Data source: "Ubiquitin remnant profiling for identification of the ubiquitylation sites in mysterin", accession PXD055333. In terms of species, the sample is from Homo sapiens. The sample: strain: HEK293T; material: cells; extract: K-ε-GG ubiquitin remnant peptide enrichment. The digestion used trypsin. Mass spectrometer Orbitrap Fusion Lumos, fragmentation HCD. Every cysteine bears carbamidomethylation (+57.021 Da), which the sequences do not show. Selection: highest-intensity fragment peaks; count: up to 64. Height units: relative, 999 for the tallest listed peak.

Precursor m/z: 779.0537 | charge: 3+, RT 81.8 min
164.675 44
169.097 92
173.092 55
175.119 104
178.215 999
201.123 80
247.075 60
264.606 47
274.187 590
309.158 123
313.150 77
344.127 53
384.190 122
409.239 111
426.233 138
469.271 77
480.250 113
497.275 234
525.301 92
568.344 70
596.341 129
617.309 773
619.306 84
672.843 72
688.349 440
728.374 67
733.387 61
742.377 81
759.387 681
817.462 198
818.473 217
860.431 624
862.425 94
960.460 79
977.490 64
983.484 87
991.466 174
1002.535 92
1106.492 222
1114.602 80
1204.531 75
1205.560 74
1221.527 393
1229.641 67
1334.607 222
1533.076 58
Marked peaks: 175.119 -> y(1) +R, 274.187 -> y(2) +V, 617.309 -> y(5) +PMD, 309.158 -> y(5)++, 688.349 -> y(6) +A, 759.387 -> y(7) +A, 860.431 -> y(8) +T, 991.466 -> y(9) +M, 1106.492 -> y(10) +D, 1221.527 -> y(11) +D, 1334.607 -> y(12) +I, 169.097 -> b(2) +AP, 384.190 -> b(4) +TN, 497.275 -> b(5) +I, 596.341 -> b(6) +V, 1229.641 -> b(10), 672.843 -> b(11)++ +D, 480.250 -> b(5)-NH3, 742.377 -> b(7)-NH3, 568.344 -> a(6), 173.092 -> internal-TA, 247.075 -> internal-DM, 313.150 -> internal-PTN, 344.127 -> internal-PMD, 426.233 -> internal-PTNI, 525.301 -> internal-PTNIV
Assignment: APTNIVYK[GG]IDDMTAAPMDVR - firm, 99%
Modified residues: a diglycine remnant of ubiquitin on K8; Chemical formula: C100H163N27O33S2; Matched intensity: 68%; Backbone bonds with an ion: 14 of 19; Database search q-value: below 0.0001; From protein: Replication protein A 32 kDa subunit (RPA2, P15927); Species: Homo sapiens; Measured neutral mass: 2334.139 Da